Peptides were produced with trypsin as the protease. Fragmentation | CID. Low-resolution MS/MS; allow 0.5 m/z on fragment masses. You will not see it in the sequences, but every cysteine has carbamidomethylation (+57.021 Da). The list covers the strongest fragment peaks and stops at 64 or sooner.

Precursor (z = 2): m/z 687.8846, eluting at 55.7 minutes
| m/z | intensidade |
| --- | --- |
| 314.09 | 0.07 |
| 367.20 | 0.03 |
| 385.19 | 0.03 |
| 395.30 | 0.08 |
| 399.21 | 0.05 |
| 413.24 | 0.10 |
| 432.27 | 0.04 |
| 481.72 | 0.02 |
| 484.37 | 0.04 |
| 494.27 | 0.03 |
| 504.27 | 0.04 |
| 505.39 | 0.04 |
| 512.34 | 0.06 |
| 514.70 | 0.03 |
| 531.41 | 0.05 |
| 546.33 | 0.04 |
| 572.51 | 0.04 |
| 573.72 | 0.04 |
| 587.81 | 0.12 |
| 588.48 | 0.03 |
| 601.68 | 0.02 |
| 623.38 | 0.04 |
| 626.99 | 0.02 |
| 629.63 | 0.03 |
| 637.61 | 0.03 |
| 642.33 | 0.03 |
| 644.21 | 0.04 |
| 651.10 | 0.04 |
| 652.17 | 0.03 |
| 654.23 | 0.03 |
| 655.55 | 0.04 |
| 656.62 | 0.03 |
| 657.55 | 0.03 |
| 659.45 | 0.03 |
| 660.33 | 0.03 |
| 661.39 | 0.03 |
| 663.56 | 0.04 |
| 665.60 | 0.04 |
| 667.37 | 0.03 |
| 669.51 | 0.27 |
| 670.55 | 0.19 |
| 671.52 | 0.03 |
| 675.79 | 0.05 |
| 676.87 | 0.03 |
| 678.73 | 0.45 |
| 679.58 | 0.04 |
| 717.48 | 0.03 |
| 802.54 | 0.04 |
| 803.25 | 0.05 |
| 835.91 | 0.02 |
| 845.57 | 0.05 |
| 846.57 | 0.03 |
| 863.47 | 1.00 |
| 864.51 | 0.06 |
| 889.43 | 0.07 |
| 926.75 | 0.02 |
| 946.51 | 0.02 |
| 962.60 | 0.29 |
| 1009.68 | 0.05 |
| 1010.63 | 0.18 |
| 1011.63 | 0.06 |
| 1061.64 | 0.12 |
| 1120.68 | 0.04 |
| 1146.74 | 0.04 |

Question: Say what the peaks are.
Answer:
- y4, 504.27
- y5, 667.37
- y7, 863.47
- y8, 962.60
- y9, 1061.64
- y10++, 587.81
- b4, 413.24
- b5, 512.34
- y7-H2O, 845.57
- b4-H2O, 395.30
- b5-H2O, 494.27
- a4, 385.19
- a5, 484.37
- precursor-H2O++, 678.73
- y7-H2O M+1, 846.57
- y7 M+1, 864.51

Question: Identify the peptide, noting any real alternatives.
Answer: EAIVVPVYKNDK (confidence 99%)

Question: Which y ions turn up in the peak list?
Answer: y4, y5, y7, y8, y9 and y10.

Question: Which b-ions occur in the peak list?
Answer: b4 and b5.

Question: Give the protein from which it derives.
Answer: D-alanine--D-alanyl carrier protein ligase (dltA, A6QFE3), residues 408 to 419.